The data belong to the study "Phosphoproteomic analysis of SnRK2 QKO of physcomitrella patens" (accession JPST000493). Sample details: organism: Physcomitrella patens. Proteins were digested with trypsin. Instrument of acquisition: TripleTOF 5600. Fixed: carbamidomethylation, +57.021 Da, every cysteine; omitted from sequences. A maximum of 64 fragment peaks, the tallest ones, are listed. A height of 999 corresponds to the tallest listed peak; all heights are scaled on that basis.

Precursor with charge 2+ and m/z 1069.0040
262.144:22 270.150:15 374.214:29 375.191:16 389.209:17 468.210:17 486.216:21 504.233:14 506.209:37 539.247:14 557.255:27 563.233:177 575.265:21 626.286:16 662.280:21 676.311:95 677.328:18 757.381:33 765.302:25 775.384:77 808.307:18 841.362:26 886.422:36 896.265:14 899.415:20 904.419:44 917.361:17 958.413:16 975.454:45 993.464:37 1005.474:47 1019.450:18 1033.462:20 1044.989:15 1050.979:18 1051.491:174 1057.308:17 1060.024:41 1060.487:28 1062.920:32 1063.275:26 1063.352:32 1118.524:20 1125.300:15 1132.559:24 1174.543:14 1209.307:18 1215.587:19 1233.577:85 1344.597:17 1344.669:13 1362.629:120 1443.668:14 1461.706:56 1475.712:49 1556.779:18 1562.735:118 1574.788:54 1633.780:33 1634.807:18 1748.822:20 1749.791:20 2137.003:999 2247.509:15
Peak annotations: {"262.144": "y2 +DK", "506.209": "y4 +DE", "563.233": "y5 +G", "676.311": "y6 +I", "1005.474": "y9 +TEV", "1475.712": "y13", "1562.735": "y14 +S", "1633.780": "y15 +A", "1748.822": "y16 +D", "389.209": "b4", "504.233": "b5 +D", "575.265": "b6 +A", "775.384": "b8 +SL", "904.419": "b9 +E", "1019.450": "b10 +D", "1132.559": "b11 +L", "1233.577": "b12 +T", "1362.629": "b13 +E", "1461.706": "b14 +V", "1574.788": "b15 +I", "270.150": "b3-H2O", "486.216": "b5-H2O", "557.255": "b6-H2O", "757.381": "b8-H2O", "886.422": "b9-H2O", "1215.587": "b12-H2O", "1344.597": "b13-H2O", "1443.668": "b14-H2O", "1556.779": "b15-H2O", "1060.487": "prec-NH3++", "2137.003": "prec"}
Ranked matches:
#1 SSITDASLEDLTEVIGDEDK (prob. 99%)
Explained intensity: 73%
Backbone bonds with an ion: 14 of 19
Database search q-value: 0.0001